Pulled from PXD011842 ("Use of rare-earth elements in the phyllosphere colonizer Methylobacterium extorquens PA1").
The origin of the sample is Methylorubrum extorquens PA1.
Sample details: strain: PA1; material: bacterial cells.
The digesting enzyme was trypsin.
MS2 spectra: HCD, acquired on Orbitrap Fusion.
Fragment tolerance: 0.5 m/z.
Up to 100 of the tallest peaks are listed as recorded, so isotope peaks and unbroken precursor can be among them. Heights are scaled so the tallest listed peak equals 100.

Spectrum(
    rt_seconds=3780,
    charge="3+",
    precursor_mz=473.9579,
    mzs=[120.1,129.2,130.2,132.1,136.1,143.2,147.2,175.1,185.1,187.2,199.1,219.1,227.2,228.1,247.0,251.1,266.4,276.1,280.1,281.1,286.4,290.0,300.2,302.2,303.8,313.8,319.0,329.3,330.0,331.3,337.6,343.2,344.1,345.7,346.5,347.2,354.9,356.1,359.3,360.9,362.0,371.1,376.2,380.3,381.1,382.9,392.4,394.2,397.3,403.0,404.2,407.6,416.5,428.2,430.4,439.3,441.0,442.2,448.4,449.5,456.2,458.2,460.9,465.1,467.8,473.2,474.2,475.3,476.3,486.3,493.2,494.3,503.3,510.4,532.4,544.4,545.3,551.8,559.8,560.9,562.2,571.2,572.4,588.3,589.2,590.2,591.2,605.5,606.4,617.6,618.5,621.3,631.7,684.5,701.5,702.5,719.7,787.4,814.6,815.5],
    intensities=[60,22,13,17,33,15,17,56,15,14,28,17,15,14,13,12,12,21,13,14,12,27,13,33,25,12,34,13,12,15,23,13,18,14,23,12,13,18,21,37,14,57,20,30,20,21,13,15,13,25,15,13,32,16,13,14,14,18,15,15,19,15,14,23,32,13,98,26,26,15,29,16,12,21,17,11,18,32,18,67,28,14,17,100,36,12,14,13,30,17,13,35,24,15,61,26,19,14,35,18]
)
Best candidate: KNHLLLLNLWR 99%
Theoretical neutral mass: 1418.8510 Da
Error: +0.6 ppm
Bond coverage: 6 of 10
Neutral mass: 1418.852 Da
Peak assignments: y1 at 175.1, b5(2+) at 303.8, b3 at 380.3, b4 at 493.2, y4 at 588.3, y4 13C at 589.2, b5 at 606.4, y5 at 701.5, y5 13C at 702.5, y6 at 814.6, y6 13C at 815.5